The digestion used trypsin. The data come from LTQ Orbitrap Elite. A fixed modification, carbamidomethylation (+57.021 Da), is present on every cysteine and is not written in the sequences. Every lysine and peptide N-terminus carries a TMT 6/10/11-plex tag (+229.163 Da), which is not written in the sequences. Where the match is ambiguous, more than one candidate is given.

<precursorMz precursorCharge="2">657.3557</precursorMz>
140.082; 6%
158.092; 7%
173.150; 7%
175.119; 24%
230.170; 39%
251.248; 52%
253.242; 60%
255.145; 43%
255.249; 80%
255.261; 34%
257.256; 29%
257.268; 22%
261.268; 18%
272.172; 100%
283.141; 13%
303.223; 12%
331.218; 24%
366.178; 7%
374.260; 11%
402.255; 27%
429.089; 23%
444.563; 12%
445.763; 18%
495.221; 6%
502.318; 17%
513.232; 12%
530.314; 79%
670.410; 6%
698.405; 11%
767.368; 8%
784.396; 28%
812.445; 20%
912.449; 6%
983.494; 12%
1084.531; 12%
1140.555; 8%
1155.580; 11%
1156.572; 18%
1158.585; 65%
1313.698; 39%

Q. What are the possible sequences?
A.
* TAQPANTEPR (0.99)

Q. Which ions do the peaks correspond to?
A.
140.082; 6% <n/a>
158.092; 7% <y1-NH3>
173.150; 7% <n/a>
175.119; 24% <y1>
230.170; 39% <tag ion>
251.248; 52% <n/a>
253.242; 60% <n/a>
255.145; 43% <y2-NH3>
255.249; 80% <n/a>
255.261; 34% <n/a>
257.256; 29% <n/a>
257.268; 22% <n/a>
261.268; 18% <n/a>
272.172; 100% <y2>
283.141; 13% <int PAN>
303.223; 12% <a1>
331.218; 24% <b1>
366.178; 7% <n/a>
374.260; 11% <a2>
402.255; 27% <b2>
429.089; 23% <n/a>
444.563; 12% <n/a>
445.763; 18% <n/a>
495.221; 6% <n/a>
502.318; 17% <a3>
513.232; 12% <int PANTE>
530.314; 79% <b3>
670.410; 6% <a5>
698.405; 11% <b5>
767.368; 8% <y7-NH3>
784.396; 28% <y7>
812.445; 20% <b6>
912.449; 6% <y8>
983.494; 12% <y9>
1084.531; 12% <n/a>
1140.555; 8% <n/a>
1155.580; 11% <n/a>
1156.572; 18% <n/a>
1158.585; 65% <n/a>
1313.698; 39% <parent>

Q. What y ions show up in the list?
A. y1, y2, y7, y8 and y9.

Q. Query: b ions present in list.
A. b1, b2, b3, b5 and b6.